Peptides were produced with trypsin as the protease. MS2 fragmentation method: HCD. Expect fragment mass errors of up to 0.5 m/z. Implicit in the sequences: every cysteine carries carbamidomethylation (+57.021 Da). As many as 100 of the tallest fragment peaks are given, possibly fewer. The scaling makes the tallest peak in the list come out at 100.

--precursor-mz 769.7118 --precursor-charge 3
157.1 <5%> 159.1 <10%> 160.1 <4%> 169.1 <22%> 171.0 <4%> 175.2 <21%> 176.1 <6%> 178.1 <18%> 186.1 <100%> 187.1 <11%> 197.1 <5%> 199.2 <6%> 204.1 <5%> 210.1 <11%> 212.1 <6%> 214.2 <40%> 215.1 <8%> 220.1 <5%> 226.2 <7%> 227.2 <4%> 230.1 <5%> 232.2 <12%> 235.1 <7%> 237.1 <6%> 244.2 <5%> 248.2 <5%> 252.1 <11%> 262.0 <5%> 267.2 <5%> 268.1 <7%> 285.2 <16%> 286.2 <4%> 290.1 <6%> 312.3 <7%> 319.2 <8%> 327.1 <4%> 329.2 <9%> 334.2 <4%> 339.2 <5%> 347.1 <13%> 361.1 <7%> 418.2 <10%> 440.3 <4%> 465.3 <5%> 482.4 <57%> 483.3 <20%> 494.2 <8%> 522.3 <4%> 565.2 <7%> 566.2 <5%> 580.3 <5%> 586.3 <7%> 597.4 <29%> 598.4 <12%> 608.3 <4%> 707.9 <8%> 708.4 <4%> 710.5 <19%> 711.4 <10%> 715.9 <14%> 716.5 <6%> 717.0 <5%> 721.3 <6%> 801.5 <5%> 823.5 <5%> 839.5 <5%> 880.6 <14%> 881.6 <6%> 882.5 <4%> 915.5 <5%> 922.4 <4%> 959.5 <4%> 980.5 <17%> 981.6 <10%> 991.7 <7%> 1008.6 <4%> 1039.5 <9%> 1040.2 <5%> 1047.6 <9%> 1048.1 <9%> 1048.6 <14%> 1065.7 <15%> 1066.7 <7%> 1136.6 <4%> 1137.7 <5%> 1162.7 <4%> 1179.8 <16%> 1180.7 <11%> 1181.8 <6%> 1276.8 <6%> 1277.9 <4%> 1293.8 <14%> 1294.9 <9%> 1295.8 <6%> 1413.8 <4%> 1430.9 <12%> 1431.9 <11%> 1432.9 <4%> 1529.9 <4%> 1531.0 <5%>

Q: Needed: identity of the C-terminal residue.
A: Arginine [R].

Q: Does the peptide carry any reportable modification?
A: Nope.

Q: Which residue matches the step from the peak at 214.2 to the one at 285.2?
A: It works out to 71.0, which fits alanine (A) (residue mass 71.0).

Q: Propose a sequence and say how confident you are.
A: {"NVACWFVHNNGQGLIDGIHR": "99%"}

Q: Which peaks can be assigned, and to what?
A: 159.1 is Imm-W, 175.2 is y1, 186.1 is a2, 214.2 is b2, 285.2 is b3, 312.3 is y2, 482.4 is y4, 483.3 is y4 M+1, 597.4 is y5, 598.4 is y5 M+1, 710.5 is y6, 711.4 is y6 M+1, 715.9 is y13^2+, 823.5 is y7, 880.6 is y8, 881.6 is y8 M+1, 991.7 is y9-NH3, 1008.6 is y9, 1047.6 is y18^2+, 1048.6 is y10-NH3, 1065.7 is y10, 1066.7 is y10 M+1, 1162.7 is y11-NH3, 1179.8 is y11, 1180.7 is y11 M+1, 1293.8 is y12, 1294.9 is y12 M+1, 1413.8 is y13-NH3, 1430.9 is y13, 1431.9 is y13 M+1, 1529.9 is y14, 1531.0 is y14 M+1